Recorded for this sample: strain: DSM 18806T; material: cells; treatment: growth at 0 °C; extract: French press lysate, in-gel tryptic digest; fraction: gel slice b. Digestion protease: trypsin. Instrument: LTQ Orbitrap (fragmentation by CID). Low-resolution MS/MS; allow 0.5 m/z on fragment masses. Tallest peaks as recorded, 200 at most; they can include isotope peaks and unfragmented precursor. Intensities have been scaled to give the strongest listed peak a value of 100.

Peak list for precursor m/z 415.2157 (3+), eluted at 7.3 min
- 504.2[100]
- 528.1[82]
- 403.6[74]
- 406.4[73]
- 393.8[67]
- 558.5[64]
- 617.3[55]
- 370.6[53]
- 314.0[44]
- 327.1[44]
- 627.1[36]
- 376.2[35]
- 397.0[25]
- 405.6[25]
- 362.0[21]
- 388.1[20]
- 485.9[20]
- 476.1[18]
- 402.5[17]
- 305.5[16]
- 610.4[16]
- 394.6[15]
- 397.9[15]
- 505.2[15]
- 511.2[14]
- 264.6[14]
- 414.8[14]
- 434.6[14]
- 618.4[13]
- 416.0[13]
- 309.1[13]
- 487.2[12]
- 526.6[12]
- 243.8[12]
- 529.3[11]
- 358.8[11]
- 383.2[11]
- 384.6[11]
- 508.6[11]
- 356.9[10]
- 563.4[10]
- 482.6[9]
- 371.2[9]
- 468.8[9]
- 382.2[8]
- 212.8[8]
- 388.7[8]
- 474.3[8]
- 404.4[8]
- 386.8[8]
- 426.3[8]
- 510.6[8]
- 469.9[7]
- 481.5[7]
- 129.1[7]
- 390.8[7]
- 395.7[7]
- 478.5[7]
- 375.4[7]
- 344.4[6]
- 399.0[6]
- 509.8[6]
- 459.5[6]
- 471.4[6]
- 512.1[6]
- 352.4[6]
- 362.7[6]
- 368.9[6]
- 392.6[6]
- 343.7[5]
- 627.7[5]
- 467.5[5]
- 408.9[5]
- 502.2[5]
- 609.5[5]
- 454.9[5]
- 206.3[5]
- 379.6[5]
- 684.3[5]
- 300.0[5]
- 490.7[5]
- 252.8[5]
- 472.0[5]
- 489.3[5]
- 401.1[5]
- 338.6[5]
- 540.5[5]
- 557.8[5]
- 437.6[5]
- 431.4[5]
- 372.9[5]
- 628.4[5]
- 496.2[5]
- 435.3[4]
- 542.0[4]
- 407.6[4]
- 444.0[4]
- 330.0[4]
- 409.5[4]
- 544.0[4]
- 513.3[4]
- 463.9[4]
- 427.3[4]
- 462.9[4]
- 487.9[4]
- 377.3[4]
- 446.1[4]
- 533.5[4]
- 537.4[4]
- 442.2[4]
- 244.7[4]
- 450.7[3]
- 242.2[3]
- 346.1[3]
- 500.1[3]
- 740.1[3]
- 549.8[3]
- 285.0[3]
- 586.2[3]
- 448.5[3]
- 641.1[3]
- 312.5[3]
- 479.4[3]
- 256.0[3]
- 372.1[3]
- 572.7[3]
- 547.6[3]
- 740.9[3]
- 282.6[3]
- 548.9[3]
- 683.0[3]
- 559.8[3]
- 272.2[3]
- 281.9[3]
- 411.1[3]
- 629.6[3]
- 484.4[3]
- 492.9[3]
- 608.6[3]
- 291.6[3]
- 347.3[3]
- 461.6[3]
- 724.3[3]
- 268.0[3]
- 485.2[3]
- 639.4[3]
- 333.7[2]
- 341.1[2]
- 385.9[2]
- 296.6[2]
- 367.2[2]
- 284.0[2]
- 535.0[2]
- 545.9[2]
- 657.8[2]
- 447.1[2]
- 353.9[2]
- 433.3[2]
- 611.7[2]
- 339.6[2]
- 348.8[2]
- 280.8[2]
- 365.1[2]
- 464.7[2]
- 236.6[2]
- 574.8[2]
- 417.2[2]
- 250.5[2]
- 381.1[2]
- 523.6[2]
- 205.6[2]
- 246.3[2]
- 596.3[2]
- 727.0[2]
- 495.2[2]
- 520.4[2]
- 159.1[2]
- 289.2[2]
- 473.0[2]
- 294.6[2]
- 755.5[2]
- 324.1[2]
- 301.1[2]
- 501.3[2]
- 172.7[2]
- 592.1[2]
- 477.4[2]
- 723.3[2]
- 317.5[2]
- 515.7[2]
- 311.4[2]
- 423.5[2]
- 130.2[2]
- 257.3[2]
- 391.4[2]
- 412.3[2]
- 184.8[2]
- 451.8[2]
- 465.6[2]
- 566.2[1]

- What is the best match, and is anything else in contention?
  KM(ox)DHVLQSNR
Posterior probability: 99%

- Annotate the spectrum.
  264.6 [b4^2+], 309.1 [y5^2+], 314.0 [b5^2+], 358.8 [y6^2+], 370.6 [b6^2+], 376.2 [y3], 377.3 [y3 isotope], 434.6 [b7^2+], 487.2 [y4-NH3], 504.2 [y4], 505.2 [y4 isotope], 528.1 [b4], 529.3 [b4 isotope], 558.5 [y9^2+], 617.3 [y5], 618.4 [y5 isotope], 627.1 [b5]

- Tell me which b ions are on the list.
  b4, b5, b6 and b7.

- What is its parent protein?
  Septation ring formation regulator EzrA (ezrA, A0A2T5IR57), residues 319 to 328.